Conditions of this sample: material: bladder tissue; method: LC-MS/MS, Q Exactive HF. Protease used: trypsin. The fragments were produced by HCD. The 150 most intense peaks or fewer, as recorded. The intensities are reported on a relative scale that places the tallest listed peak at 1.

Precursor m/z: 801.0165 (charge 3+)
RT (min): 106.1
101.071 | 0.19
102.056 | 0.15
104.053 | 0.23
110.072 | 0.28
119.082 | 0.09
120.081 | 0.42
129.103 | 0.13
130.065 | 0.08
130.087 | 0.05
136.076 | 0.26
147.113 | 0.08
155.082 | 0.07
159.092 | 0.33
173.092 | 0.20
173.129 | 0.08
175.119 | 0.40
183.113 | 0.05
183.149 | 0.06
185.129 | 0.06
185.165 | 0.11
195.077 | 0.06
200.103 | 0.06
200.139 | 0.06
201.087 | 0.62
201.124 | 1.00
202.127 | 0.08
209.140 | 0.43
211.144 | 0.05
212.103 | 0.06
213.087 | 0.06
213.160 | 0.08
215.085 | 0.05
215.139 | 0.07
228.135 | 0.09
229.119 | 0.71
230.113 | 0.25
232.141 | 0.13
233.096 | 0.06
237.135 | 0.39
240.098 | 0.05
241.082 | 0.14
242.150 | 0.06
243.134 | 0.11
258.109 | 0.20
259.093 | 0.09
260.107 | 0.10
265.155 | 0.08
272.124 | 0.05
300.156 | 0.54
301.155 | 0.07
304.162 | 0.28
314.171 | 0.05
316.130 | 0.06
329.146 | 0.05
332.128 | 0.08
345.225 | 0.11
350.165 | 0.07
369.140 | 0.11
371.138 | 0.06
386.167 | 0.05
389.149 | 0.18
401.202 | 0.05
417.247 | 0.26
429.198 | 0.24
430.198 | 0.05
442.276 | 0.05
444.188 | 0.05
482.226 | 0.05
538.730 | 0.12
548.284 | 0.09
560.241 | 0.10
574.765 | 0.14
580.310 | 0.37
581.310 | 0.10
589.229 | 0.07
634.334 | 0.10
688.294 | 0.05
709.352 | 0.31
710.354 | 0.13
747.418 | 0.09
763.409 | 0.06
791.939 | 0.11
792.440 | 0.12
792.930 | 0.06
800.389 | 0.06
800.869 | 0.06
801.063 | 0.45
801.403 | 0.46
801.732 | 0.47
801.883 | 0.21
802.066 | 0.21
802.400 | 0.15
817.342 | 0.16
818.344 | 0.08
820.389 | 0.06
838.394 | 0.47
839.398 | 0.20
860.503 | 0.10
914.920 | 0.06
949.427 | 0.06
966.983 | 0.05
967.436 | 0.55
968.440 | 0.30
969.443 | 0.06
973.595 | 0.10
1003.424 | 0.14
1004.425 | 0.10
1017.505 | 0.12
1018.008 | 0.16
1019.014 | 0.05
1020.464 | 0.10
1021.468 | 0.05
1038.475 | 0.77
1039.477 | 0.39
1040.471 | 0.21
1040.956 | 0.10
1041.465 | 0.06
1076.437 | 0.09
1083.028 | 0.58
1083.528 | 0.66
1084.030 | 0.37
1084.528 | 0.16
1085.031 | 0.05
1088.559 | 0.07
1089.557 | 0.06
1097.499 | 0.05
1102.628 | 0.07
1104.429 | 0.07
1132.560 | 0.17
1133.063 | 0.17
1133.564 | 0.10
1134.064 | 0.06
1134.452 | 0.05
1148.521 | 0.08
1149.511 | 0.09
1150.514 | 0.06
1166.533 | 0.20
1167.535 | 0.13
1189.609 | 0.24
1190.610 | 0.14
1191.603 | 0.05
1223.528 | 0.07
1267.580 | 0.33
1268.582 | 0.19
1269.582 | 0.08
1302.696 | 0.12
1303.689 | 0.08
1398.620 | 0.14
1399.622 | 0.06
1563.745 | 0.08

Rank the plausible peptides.
DLAEMQEWMTQAEEEYLER - 0.99

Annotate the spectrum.
y1 +R at 175.12, y2 +E at 304.16, y3 +L at 417.25, y4 +Y at 580.31, y5 +E at 709.35, y6 +E at 838.39, y7 +E at 967.44, y8 +A at 1038.48, y9 +Q at 1166.53, y10 +T at 1267.58, y11 +M at 1398.62, b2 +DL at 229.12, b3 +A at 300.16, b4 +E at 429.20, b5 +M at 560.24, b6 +Q at 688.29, b7 +E at 817.34, b8 +W at 1003.42, b9 +M at 1134.45, y6-H2O at 820.39, y7-H2O at 949.43, y8-H2O at 1020.46, y9-H2O at 1148.52, y9-NH3 at 1149.51, y9-H2O++ at 574.77, a2 at 201.12, a4 at 401.20, int. AE-CO at 173.09, int. LA at 185.13, int. QA at 200.10, int. AE at 201.09, int. TQ-H2O at 212.10, int. MT-H2O at 215.09, int. LE-CO at 215.14, int. TQ at 230.11, int. MT at 233.10, int. EE-H2O at 241.08, int. LE at 243.13, int. EE at 259.09, int. MQ at 260.11, int. LAE at 314.17, int. EW at 316.13, int. QAE at 329.15, int. AEM at 332.13, int. EMQ-H2O at 371.14, int. EMQ at 389.15, int. QEW at 444.19, imm. Q at 101.07, imm. E at 102.06, imm. M at 104.05, imm. Y at 136.08, imm. W at 159.09, a2 iso1 at 202.13, b4 iso1 at 430.20, y4 iso1 at 581.31, y5 iso1 at 710.35, b7 iso1 at 818.34, y6 iso1 at 839.40, y7 iso1 at 968.44, y7 iso2 at 969.44, b8 iso1 at 1004.43, y8-H2O iso1 at 1021.47, y8 iso1 at 1039.48, y9-NH3 iso1 at 1150.51, y9 iso1 at 1167.54, y10 iso1 at 1268.58, y10 iso2 at 1269.58, y11 iso1 at 1399.62
Probable second peptide in the scan: QEQLELLITNLMR, 2+, precursor 800.94. Ions: b2 at 258.11, b3 at 386.17, y5 at 634.33, y6 at 747.42, y7 at 860.50, y9 at 1102.63